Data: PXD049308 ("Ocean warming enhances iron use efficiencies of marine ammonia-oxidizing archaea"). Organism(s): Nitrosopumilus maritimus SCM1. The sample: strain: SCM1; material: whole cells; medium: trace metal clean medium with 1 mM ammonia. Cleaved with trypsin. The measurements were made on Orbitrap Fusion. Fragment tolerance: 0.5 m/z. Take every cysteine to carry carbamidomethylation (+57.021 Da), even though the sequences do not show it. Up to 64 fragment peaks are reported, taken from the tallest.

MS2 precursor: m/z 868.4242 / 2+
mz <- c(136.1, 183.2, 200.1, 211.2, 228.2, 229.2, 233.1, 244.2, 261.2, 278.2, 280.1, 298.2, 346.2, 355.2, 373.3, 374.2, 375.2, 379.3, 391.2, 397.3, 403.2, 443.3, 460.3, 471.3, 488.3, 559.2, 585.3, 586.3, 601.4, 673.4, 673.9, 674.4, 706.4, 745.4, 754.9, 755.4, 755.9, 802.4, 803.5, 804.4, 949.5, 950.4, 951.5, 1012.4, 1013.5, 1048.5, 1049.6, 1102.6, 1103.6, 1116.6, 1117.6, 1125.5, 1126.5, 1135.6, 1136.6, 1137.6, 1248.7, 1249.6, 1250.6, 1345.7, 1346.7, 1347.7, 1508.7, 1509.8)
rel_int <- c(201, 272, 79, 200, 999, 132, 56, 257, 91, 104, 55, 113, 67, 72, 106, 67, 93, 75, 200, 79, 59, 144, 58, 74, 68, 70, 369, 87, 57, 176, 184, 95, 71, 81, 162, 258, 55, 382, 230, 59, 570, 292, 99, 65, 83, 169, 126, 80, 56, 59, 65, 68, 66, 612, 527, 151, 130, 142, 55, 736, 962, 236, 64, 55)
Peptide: LNYPISVFGCPDEPK
How sure: 0.99
Modifications: only the fixed ones
Chemical formula: C79H118N18O24S
Bonds covered: 10 of 14
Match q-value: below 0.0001
From protein: Zn-dependent hydrolase of the beta-lactamase fold-like protein (Nmar_0163, A9A1T8)
Protein positions: 231-245
Order not fixed by the main ion series: L1-N2, P4-I5, P11-D12, P14-K15
Peak identities:
228.2  b2
1346.7  b12-NH3
1345.7  y12
1135.6  y10
949.5  y8
1136.6  y10 13C
802.4  y7
585.3  y5
950.4  y8 13C
244.2  y2
1347.7  b12-NH3 13C
803.5  y7 13C
136.1  Y immonium
391.2  b3
211.2  b2-NH3
673.4  y12^2
1048.5  y9
754.9  y13^2
1248.7  y11 or b11
1049.6  y9 13C
373.3  y3
586.3  y5 13C
745.4  y6
200.1  a2
355.2  y3-H2O
1117.6  y10-H2O
1508.7  y13
460.3  a4
601.4  b5
1509.8  y13 13C